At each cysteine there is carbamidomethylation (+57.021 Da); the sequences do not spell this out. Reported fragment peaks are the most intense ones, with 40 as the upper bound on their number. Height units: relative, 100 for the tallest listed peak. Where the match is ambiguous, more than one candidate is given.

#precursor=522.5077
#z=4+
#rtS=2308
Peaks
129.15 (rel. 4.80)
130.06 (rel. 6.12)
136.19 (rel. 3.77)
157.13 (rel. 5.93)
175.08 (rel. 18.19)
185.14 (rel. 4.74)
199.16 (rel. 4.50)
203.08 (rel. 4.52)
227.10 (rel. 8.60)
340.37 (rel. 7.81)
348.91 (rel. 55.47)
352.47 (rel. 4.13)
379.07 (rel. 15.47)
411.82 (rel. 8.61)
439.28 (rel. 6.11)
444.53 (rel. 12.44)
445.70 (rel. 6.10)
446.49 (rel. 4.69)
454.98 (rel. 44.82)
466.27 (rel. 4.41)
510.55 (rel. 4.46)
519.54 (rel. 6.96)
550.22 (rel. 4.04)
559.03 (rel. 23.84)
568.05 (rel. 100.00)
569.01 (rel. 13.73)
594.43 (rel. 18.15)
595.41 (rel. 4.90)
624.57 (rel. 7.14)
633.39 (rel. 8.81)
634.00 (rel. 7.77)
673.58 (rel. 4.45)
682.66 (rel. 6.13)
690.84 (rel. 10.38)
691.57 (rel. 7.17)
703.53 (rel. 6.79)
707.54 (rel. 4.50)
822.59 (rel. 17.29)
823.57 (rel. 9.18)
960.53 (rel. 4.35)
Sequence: SLHGAGALDMPEPDHRLDR
Confidence in the match: high
Other contenders: -
Mods: none | Explained intensity: 66% | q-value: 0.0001 | Protein's organism: Methylorubrum extorquens | Precursor neutral mass: 2086.002 Da
Peak identities:
568.05	y9^2+
348.91	y5^2+
454.98	y7^2+
175.08	y1
594.43	b7
822.59	b9
379.07	y9^3+
690.84	y11^2+
823.57	b9 13C
633.39	y10^2+
411.82	b9^2+
519.54	y8^2+
157.13	y1-H2O
595.41	b7 13C
707.54	b8
466.27	b5

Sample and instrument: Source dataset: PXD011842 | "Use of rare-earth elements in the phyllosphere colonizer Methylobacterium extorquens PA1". Sample source (organism): Methylorubrum extorquens PA1. Conditions of this sample: strain: PA1; material: bacterial cells. Protease used: trypsin. How were the spectra acquired? On Orbitrap Fusion, using HCD. Expect fragment mass errors of up to 0.5 m/z.